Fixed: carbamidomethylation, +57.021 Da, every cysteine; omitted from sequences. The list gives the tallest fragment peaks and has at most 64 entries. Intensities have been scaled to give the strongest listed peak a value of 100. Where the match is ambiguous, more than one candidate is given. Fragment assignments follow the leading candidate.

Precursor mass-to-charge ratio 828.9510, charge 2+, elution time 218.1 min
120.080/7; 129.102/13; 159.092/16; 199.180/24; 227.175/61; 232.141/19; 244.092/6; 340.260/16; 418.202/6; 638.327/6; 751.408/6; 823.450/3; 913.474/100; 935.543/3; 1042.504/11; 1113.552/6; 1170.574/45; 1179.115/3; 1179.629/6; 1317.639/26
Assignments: {"232.141": "y2 +GR", "418.202": "y4 +AD", "913.474": "y9", "1113.552": "y11 +AE", "1170.574": "y12 +G", "1317.639": "y13 +F", "227.175": "b2 +LL", "340.260": "b3 +L", "199.180": "a2", "244.092": "int ADG", "120.080": "imm(F)"}
Candidates, best first:
1) LLLFGAEPGLLDADGR | 99%
PTMs: none | Molecular formula: C75H121N19O23 | Mass error: -0.5 ppm | Intensity explained: 82% | Backbone bonds with an ion: 7 of 15 | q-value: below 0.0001 | From protein: Amino-acid acetyltransferase (argA, P0A0Z9) | Taxon: Pseudomonas putida | Stretches of unproven order: A6-E7, P8-D12, A13-D14, G15-R16

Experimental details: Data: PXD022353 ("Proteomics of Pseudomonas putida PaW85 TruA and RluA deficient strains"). The sample was sourced from Pseudomonas putida KT2440. Sample conditions: strain: PaW85 (KT2440 isogenic); material: whole cells; genotype: truA deletion; medium: M9 glucose + casamino acids; time: mid-log phase. Protein digestion was performed with trypsin. The mass spectrometer used for acquisition was LTQ Orbitrap XL.